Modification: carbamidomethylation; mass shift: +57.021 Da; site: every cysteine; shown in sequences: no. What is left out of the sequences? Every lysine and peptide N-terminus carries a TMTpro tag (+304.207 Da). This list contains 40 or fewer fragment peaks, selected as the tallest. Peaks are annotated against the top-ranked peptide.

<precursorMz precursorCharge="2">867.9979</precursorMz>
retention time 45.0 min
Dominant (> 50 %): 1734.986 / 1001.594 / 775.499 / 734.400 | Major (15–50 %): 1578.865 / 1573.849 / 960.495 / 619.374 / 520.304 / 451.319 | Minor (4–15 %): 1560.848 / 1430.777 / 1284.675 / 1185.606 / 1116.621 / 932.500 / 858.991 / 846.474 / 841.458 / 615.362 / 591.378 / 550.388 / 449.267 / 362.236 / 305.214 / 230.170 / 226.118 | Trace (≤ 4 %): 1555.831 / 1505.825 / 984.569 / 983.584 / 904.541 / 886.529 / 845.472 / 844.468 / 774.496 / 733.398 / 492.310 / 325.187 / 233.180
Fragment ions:
mz,ion
451.319,y_1
550.388,y_2
775.499,y_4
904.541,y_5
1001.594,y_6
1116.621,y_7
362.236,b_1
449.267,b_2
520.304,b_3
619.374,b_4
734.400,b_5
960.495,b_7
1185.606,b_9
1284.675,b_10
886.529,y_5-H2O
983.584,y_6-H2O
984.569,y_6-NH3
492.310,a_3
591.378,a_4
932.500,a_7
858.991,precursor-H2O²⁺
1734.986,precursor
226.118,internal PQ
325.187,internal PQV
305.214,cleaved tag
Plausible peptides: {"GSAVDPEPQVK": "near certain"}
Elemental formula: C64[13C]14H129N15[15N]4O24 | Calculated monoisotopic mass: 1733.9809 Da | Backbone bonds with an ion: 9 of 10 | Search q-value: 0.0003 | From protein: Heterochromatin protein 1-binding protein 3 (Hp1bp3, Q6P747) | Residues the ladder does not order: P8-Q9

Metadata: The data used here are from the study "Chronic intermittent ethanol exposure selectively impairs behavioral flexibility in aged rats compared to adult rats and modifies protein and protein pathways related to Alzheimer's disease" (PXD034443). Derived from Rattus norvegicus. Conditions of this sample: material: hippocampus; time: young adult (8 weeks old at start); tmt mix: ethanol gavage and water gavage rats; fraction: 18. Enzyme used for proteolysis: trypsin. The instrument in this experiment was Q Exactive HF.